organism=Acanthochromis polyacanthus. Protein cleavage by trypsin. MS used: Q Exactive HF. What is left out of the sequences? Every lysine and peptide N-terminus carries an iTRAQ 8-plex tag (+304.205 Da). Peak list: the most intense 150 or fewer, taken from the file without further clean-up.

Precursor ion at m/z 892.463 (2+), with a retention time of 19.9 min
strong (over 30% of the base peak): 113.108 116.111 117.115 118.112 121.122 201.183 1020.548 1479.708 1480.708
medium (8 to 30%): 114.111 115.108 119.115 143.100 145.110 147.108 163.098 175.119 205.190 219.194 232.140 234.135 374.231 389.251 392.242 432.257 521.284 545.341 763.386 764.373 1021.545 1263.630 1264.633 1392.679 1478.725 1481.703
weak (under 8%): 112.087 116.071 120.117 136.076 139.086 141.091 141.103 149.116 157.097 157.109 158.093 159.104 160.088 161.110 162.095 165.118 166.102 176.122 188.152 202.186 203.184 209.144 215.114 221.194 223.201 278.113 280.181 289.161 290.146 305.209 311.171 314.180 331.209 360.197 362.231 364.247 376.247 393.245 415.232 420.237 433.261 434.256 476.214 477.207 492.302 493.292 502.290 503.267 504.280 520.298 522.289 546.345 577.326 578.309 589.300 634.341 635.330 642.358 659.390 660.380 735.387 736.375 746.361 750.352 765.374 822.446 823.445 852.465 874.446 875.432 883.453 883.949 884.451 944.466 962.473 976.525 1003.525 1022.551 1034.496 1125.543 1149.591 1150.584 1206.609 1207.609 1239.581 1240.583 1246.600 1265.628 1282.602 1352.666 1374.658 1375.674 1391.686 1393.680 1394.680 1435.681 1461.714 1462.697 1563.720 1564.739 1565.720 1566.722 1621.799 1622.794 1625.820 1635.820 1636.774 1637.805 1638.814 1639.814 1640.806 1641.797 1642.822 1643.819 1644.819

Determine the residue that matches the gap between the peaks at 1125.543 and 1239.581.
The gap amounts to 114.038; the matching residue is asparagine (N) at residue mass 114.043.

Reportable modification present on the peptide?
Yes, it is modified: deamidation on Q2.

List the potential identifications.
SQ(+0.98)GGEPTYNITVGR 99%

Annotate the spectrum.
116.111,tag reporter
121.122,tag reporter
113.108,tag reporter
117.115,tag reporter
118.112,tag reporter
1020.548,y_9
175.119,y_1
392.242,b_1
764.373,b_5
1021.545,y_9 iso1
114.111,tag reporter
1263.630,y_12
119.115,tag reporter
115.108,tag reporter
1264.633,y_12 iso1
521.284,b_2
432.257,y_4
545.341,y_5
232.140,y_2
1392.679,y_13
1393.680,y_13 iso1
883.949,precursor-H2O²⁺ iso1
736.375,a_5
883.453,precursor-H2O²⁺
1239.581,b_9
136.076,imm(Y)
635.330,b_4
765.374,b_5 iso1
1206.609,y_11
215.114,y_2-NH3
659.390,y_6
331.209,y_3
493.292,a_2
578.309,b_3
1022.551,y_9 iso2
1265.628,y_12 iso2
822.446,y_7
476.214,int. PTYN
112.087,imm(R-NH3)
158.093,y_1-NH3
1207.609,y_11 iso1
1240.583,b_9 iso1
884.451,precursor-H2O²⁺ iso2
314.180,y_3-NH3
120.117,tag reporter
962.473,b_7
546.345,y_5 iso1
1374.658,y_13-H2O
157.097,int. VG
1149.591,y_10
1125.543,b_8
364.247,a_1
433.261,y_4 iso1
944.466,b_7-H2O
589.300,int. PTYNI
1003.525,y_9-NH3
642.358,y_6-NH3
393.245,b_1 iso1
1352.666,b_10
157.109,y_1-H2O
415.232,y_4-NH3
176.122,y_1 iso1
1246.600,y_12-NH3
1394.680,y_13 iso2
278.113,int. YN
823.445,y_7 iso1
746.361,b_5-H2O
522.289,b_2 iso1

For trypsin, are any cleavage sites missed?
There are none.

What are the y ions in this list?
y1, y2, y3, y4, y5, y6, y7, y9, y10, y11, y12 and y13.

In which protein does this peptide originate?
Profilin (A0A3Q1EZ21), residues 91 to 104.